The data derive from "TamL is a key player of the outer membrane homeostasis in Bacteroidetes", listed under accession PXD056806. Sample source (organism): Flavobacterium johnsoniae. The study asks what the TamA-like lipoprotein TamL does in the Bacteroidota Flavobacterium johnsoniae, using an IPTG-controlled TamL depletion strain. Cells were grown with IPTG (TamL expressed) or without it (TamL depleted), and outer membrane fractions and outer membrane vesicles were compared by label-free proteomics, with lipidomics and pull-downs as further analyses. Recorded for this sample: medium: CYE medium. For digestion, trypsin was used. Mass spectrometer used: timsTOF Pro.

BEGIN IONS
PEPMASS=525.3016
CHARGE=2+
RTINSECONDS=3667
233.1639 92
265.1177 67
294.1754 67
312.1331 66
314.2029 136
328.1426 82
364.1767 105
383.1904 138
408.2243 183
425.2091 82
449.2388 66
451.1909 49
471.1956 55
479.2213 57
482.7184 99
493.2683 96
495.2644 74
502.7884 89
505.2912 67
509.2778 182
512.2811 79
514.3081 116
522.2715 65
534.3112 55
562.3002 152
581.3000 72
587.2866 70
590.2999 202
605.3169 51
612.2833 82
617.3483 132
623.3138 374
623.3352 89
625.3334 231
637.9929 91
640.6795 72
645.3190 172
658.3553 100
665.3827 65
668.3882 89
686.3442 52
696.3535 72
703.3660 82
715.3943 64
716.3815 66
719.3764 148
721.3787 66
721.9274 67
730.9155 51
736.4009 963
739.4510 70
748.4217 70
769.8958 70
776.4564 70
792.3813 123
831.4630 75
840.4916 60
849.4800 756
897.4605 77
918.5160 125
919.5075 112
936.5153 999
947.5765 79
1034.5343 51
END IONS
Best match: ISLLNTNFK 0.99
Mods: none
Monoisotopic mass: 1048.5917 Da
Error: -2.9 ppm
Matched intensity: 47%
Bond coverage: 7 of 8
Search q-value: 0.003
Taxon: Flavobacterium johnsoniae
Observed mass: 1048.589 Da
Cleavage: one end was not made by the enzyme
Peak annotations: 294.1754 (y2+ +FK) | 408.2243 (y3+ +N) | 509.2778 (y4+ +T) | 623.3138 (y5+ +N) | 736.4009 (y6+ +L) | 849.4800 (y7+ +L) | 936.5153 (y8+ +S) | 314.2029 (b3+ +ISL) | 719.3764 (y6-NH3+) | 831.4630 (y7-H2O+) | 918.5160 (y8-H2O+)